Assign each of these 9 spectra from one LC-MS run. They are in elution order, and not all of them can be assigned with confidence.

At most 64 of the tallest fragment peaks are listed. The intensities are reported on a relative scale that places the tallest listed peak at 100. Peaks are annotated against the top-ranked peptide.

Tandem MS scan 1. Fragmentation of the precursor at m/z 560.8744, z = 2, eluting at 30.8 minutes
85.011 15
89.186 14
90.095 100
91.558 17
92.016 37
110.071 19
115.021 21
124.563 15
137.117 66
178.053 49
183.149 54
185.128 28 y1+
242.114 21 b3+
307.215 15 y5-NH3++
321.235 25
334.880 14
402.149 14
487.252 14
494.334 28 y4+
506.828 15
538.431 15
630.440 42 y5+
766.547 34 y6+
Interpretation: SGPIK(+8.01)K(+8.01)PVLR(+10.01) 99%
Modified residues: a heavy SILAC label on K5, a heavy SILAC label on K6 and a heavy SILAC label on R10
Chemical formula: C32[13C]18H91N7[15N]8O12
Matched intensity: 25%
Cleavages seen: 5 of 9

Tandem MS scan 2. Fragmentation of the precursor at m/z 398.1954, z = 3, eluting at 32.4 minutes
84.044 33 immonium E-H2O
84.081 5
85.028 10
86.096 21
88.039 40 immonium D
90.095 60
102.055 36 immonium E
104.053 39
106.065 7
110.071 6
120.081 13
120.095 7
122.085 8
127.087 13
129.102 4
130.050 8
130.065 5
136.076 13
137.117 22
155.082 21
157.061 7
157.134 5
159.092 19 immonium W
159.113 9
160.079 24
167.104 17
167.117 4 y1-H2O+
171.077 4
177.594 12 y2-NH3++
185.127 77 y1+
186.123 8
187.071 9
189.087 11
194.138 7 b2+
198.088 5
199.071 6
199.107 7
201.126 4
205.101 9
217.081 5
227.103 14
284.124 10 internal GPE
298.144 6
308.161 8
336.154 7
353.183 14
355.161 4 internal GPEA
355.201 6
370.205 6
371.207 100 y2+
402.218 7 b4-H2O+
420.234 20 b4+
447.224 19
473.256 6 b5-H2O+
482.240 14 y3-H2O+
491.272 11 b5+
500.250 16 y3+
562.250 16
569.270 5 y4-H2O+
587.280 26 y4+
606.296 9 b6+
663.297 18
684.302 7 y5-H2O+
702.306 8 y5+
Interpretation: K(+8.01)GPEADSEWR(+10.01) 99%
Modified residues: a heavy SILAC label on K1 and a heavy SILAC label on R10
Chemical formula: C38[13C]12H75N9[15N]6O18
Matched intensity: 48%
Cleavages seen: 7 of 9

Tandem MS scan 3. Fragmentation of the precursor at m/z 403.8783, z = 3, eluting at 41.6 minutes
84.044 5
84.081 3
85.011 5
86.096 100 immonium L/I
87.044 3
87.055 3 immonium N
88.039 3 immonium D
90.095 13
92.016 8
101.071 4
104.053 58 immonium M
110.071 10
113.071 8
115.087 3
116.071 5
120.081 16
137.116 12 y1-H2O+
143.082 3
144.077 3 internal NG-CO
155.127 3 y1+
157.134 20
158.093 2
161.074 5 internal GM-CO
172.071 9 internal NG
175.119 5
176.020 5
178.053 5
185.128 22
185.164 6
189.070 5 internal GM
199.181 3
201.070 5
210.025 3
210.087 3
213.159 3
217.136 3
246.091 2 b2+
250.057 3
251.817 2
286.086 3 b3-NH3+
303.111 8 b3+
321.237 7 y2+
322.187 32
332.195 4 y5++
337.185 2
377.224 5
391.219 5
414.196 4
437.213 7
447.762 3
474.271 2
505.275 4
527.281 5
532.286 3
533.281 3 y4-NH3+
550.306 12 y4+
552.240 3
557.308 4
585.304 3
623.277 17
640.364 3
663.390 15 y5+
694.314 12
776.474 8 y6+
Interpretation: MNGMLLNDR(+10.01)K(+8.01) 85%
Modified residues: a heavy SILAC label on R9 and a heavy SILAC label on K10
Chemical formula: C36[13C]12H86N10[15N]6O15S2
Matched intensity: 48%
Cleavages seen: 7 of 9

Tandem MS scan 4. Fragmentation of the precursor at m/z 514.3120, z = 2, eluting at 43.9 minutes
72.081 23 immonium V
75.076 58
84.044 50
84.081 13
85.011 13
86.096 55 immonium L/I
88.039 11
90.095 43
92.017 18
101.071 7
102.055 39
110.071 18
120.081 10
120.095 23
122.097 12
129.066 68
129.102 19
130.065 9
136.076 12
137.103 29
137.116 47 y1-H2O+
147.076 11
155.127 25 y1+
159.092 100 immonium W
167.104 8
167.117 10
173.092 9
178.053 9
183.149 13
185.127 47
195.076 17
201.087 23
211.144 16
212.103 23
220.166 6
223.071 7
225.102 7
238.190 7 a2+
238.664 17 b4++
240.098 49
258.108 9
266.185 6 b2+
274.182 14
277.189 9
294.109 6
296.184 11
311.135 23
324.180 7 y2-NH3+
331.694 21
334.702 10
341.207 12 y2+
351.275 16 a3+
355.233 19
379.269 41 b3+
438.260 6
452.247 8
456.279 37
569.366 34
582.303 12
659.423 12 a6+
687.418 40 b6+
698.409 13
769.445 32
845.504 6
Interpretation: R(+10.01)VLPPNWK(+8.01) 65%

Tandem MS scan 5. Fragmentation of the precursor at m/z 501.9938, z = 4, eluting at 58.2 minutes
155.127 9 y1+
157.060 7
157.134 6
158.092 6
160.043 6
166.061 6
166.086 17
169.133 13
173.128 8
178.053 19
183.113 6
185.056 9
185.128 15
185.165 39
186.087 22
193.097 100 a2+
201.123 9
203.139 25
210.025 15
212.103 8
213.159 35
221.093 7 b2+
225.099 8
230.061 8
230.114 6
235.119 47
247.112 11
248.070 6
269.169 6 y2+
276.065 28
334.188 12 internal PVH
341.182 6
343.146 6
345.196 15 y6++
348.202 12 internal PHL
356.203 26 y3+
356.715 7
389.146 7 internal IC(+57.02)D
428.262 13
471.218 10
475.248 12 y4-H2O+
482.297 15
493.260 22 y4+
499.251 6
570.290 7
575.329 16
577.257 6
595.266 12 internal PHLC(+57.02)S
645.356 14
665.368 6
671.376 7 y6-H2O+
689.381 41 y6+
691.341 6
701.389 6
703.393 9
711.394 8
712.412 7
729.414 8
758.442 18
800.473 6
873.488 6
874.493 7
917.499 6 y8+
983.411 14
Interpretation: GYPHLC(+57.02)SIC(+57.02)DLPVHSNK(+8.01) 90%
Modified residues: carbamidomethylation on C6, carbamidomethylation on C9 and a heavy SILAC label on K17
Chemical formula: C80[13C]6H133N23[15N]2O26S2
Matched intensity: 33%
Cleavages seen: 7 of 16

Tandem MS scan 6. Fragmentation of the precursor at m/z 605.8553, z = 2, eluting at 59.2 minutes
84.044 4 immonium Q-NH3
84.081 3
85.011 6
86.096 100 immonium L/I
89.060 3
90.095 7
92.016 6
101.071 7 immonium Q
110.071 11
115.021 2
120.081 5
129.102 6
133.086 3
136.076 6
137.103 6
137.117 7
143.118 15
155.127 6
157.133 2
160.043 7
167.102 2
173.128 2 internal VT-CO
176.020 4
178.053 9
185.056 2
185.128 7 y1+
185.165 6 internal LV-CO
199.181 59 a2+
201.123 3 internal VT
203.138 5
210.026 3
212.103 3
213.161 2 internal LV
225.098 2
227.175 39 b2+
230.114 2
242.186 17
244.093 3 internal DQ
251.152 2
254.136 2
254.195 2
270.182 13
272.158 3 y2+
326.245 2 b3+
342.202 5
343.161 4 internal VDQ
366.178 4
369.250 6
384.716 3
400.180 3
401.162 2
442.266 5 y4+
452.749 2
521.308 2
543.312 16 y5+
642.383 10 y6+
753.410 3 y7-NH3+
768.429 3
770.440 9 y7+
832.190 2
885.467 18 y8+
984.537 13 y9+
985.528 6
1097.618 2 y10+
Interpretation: ILVDQVTGISR(+10.01) 99%
Modified residues: a heavy SILAC label on R11
Chemical formula: C46[13C]6H93N11[15N]4O17
Matched intensity: 60%
Cleavages seen: 9 of 10

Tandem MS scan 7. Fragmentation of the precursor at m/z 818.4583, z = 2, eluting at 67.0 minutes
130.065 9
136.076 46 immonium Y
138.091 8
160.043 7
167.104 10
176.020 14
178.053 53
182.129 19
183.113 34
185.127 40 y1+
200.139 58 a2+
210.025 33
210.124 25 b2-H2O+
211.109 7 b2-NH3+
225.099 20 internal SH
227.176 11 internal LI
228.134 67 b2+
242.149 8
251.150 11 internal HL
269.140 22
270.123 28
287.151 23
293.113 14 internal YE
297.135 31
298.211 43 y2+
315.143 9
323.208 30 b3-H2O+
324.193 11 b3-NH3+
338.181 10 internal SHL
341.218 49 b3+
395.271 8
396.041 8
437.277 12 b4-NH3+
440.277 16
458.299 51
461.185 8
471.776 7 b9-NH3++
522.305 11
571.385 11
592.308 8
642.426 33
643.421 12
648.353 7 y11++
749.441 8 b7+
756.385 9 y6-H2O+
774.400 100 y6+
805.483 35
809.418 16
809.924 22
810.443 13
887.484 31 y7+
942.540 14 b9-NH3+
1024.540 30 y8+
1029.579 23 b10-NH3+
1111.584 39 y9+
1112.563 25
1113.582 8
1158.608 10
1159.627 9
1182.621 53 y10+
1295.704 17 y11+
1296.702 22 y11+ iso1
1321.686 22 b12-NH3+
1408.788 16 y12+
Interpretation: QVLIASHLPSYELR(+10.01) 99%
Modified residues: a heavy SILAC label on R14
Chemical formula: C68[13C]6H120N16[15N]4O21
Matched intensity: 58%
Cleavages seen: 9 of 13

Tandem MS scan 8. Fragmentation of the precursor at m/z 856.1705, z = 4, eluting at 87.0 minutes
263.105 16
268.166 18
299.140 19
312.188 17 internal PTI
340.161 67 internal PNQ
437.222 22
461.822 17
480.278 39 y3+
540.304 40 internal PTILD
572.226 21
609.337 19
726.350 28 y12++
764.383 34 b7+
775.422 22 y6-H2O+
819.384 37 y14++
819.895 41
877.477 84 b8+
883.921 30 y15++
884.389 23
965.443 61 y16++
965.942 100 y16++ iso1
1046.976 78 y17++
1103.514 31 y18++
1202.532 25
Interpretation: SHPTILDIPNQLYYEGELQAC(+57.02)ADVVDR(+10.01)ER(+10.01) 90%
Modified residues: carbamidomethylation on C21, a heavy SILAC label on R27 and a heavy SILAC label on R29
Chemical formula: C135[13C]12H229N33[15N]8O50S
Matched intensity: 75%
Cleavages seen: 9 of 28

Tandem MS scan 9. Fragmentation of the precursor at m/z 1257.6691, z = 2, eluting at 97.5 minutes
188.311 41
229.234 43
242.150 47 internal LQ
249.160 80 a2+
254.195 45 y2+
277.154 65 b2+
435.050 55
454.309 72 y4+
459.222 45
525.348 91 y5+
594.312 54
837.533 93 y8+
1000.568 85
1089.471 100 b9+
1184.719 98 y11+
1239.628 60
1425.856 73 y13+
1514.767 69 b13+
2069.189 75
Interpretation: YLDSDTEK(+8.01)ELQALYALQASIVK(+8.01) 90%
Modified residues: a heavy SILAC label on K8 and a heavy SILAC label on K22
Chemical formula: C100[13C]12H180N22[15N]4O38
Matched intensity: 65%
Cleavages seen: 8 of 21

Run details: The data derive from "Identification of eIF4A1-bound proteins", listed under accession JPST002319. Sample: Homo sapiens. SILAC labelling (light naive, heavy SBP-eIF4A1); streptavidin pulldown from lysates; pulldowns pooled; LC-MS/MS on Q Exactive. Recorded for this sample: strain: HEK293; material: cells; extract: streptavidin pulldown; silac mix: light naive cells vs heavy SBP-tagged eIF4A1-expressing cells. The enzyme used for digestion was trypsin. Analysis was carried out on Q Exactive.